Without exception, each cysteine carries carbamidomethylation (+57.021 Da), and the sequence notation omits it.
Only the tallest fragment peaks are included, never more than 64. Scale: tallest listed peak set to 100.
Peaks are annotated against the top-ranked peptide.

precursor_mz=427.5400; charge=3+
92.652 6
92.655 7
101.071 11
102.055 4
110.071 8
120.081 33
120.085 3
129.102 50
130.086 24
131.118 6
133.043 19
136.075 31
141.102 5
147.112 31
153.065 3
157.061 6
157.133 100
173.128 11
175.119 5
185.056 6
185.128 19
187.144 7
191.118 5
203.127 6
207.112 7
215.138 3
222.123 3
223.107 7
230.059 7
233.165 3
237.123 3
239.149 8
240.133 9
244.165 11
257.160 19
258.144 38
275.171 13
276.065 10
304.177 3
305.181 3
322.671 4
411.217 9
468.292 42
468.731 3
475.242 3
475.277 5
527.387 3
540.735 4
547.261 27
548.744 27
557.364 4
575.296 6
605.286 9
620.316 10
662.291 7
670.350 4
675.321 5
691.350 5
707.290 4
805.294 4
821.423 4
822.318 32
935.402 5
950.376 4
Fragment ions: y1 +K 147.112, y2 +Q 275.171, y6 821.423, y6 2+ 411.217, y7 2+ +D 468.731, y8 2+ +C 548.744, y9 2+ +L 605.286, b2 +AL 185.128, y1-H2O 129.102, y1-NH3 130.086, y2-H2O 257.160, y2-NH3 258.144, a2 157.133, DFRQ internal 547.261, Q immonium 101.071, F immonium 120.081, C(cam) immonium 133.043
Likeliest peptide: ALCDFRQDQK
Est. probability: 0.99
Modified residues: only the fixed ones; Formula: C53H85N17O18S; Error: +0.2 ppm; Intensity explained: 56%; Backbone bonds with an ion: 6 of 9; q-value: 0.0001; Neutral mass: 1279.598 Da; Residues whose order the peaks leave open: F5-D8

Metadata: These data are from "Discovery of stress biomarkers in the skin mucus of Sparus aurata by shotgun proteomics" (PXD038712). Sample: Sparus aurata. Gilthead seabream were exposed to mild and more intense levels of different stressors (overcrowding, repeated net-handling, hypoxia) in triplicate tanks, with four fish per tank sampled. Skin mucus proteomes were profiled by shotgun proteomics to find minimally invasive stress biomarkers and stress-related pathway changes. Sample details: material: skin mucus; treatment: hypoxia. Peptides were generated by digestion with trypsin. Mass spectrometer used: Q Exactive.